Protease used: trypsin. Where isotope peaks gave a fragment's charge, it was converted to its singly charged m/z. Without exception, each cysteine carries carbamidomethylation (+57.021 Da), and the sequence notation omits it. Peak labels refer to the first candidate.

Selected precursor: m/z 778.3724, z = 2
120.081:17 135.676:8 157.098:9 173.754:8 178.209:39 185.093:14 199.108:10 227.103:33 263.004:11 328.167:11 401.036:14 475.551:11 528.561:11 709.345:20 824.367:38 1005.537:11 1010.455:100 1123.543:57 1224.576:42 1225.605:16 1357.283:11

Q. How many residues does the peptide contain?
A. It contains 12 residues.

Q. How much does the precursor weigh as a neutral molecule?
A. Mass (neutral) 1554.730 Da, computed as (m/z − 1.00728) × 2.

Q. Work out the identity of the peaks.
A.
709.345: y5+
824.367: y6+ +D
1010.455: y7+ +W
1123.543: y8+ +L
1224.576: y9+ +T
185.093: b2+ +SP
157.098: a2+
120.081: Imm-F

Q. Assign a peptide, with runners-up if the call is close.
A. SPFTLWDFMQQR, 0.99

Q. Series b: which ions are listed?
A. b2.